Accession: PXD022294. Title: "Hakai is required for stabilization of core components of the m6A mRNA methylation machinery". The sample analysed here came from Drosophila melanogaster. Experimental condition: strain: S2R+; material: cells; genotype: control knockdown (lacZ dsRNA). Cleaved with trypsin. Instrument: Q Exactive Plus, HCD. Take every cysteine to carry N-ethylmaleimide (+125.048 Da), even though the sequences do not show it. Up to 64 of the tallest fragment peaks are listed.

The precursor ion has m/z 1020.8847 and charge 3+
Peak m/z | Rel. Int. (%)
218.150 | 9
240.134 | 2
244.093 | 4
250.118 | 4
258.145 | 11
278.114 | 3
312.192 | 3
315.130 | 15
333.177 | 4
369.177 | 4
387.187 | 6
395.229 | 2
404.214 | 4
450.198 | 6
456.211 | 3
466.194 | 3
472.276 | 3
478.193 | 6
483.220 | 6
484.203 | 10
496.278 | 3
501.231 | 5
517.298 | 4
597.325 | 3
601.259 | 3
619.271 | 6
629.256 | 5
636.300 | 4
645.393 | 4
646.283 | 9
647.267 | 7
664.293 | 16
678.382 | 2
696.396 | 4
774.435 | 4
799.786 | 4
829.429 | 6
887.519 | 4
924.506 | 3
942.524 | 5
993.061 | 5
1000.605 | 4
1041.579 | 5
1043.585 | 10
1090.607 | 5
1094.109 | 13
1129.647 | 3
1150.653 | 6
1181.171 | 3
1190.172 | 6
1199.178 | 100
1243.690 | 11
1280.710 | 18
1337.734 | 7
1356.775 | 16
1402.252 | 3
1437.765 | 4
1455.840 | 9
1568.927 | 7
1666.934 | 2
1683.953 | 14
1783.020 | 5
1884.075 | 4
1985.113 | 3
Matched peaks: 218.150 -> y2 +AK | 333.177 -> y3 +D | 404.214 -> y4 +A | 517.298 -> y5 +L | 645.393 -> y6 +K | 774.435 -> y7 +E | 887.519 -> y8 +I | 1000.605 -> y9 +I | 1129.647 -> y10 +E | 1243.690 -> y11 +N | 1356.775 -> y12 +I | 1455.840 -> y13 +V | 1568.927 -> y14 +L | 1683.953 -> y15 +D | 1783.020 -> y16 +V | 1884.075 -> y17 +T | 1985.113 -> y18 +T | 993.061 -> y18 2+ | 1043.585 -> y19 2+ +T | 1094.109 -> y20 2+ +T | 1150.653 -> y21 2+ +L | 1199.178 -> y22 2+ +P | 1280.710 -> y23 2+ +Y | 1337.734 -> y24 2+ +N | 1402.252 -> y25 2+ +E | 1437.765 -> y26 2+ +A | 258.145 -> b3 +SVA | 387.187 -> b4 +E | 501.231 -> b5 +N | 664.293 -> b6 +Y | 1666.934 -> y15-NH3 | 1190.172 -> y22-H2O 2+ | 240.134 -> b3-H2O | 369.177 -> b4-H2O | 483.220 -> b5-H2O | 484.203 -> b5-NH3 | 646.283 -> b6-H2O | 647.267 -> b6-NH3 | 636.300 -> a6 | 244.093 -> internal EN | 250.118 -> internal NY-CO | 278.114 -> internal NY | 312.192 -> internal PLT | 315.130 -> internal AEN | 478.193 -> internal AENY
Potential peptides:
  SVAENYPLTTTTVDLVINEIIEKLADAK (confidence 0.99)
Error: +1.5 ppm | Matched intensity: 84%